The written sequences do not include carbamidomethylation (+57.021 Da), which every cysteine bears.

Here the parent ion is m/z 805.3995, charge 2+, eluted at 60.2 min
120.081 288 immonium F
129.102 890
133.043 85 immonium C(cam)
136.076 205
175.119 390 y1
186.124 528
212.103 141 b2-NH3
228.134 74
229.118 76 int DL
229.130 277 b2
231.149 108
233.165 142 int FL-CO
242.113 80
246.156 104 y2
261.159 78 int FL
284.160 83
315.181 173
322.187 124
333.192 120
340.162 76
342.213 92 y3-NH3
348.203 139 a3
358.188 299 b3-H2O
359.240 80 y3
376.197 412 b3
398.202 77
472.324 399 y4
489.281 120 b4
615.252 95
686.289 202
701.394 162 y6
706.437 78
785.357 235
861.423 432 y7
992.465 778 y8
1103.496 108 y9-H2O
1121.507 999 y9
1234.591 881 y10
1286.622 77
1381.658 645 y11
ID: (+43.01)-GKFLEMCNDLLAR
Reliability: 99%
Modifications: carbamylation on the N-terminus | Elemental formula: C68H112N20O21S2 | Calculated mass: 1608.7752 Da | Error: +5.7 ppm | Matched intensity: 69% | Protein: Heat shock 70 kDa protein 4 (HSPA4, P34932) | Protein positions: 304-316 | Taxon: Homo sapiens

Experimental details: Derived from Homo sapiens. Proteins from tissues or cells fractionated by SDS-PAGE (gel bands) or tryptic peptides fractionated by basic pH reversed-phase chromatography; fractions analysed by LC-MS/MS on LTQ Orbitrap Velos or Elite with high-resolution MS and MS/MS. Sample conditions: clinical group: histologically normal; time: adult; material: natural killer cells; extract: basic reversed-phase peptide fractionation; method: basic reversed-phase fractionation, LTQ Orbitrap Elite; fraction: 17. The digesting enzyme was trypsin. Fragmentation method: HCD.